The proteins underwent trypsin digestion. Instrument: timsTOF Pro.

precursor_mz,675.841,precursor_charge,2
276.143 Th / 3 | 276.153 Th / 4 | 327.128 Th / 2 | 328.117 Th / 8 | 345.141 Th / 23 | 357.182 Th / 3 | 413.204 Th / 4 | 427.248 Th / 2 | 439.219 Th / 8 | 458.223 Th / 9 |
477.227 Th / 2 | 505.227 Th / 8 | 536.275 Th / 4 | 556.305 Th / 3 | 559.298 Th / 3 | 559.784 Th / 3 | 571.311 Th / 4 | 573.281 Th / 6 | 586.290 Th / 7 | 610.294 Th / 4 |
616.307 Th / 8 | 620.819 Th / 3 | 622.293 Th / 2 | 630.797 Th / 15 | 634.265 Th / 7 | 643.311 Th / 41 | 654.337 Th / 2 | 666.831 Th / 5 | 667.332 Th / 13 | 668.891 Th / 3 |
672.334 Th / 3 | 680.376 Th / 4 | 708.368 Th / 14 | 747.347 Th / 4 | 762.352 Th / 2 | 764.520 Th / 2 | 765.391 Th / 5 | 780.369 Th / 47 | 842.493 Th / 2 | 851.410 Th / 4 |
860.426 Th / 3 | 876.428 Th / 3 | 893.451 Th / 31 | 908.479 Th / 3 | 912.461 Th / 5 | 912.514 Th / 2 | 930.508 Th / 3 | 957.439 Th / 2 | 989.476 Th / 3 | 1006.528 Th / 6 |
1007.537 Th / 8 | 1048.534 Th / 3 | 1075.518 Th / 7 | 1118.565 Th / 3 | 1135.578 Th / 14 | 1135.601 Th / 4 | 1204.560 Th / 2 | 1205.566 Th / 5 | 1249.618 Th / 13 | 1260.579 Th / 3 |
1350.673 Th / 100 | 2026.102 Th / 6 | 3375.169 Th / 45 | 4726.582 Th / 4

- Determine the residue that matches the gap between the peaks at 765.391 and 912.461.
  The residue mass of phenylalanine (F) is 147.068, which matches the gap of 147.070.

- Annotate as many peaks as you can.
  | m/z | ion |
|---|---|
| 276.153 | y2 |
| 327.128 | b3-H2O |
| 328.117 | b3-NH3 |
| 345.141 | b3 |
| 439.219 | y3 |
| 458.223 | b4 |
| 559.298 | y9-H2O++ |
| 559.784 | y9-NH3++ |
| 571.311 | b5 |
| 586.290 | y4 |
| 616.307 | y10-H2O++ |
| 643.311 | y5 |
| 666.831 | prec-H2O++ |
| 667.332 | prec-NH3++ |
| 680.376 | a6 |
| 708.368 | b6 |
| 762.352 | y6-H2O |
| 765.391 | b7 |
| 780.369 | y6 |
| 876.428 | y7-NH3 |
| 893.451 | y7 |
| 912.461 | b8 |
| 1006.528 | y8 |
| 1075.518 | b9 |
| 1118.565 | y9-NH3 |
| 1135.578 | y9 |
| 1204.560 | b10 |
| 1249.618 | y10 |
| 1350.673 | prec |

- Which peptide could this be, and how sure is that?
  TNELLHGFYEK
How sure: 0.99

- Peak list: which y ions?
  y2, y3, y4, y5, y6, y7, y8, y9 and y10.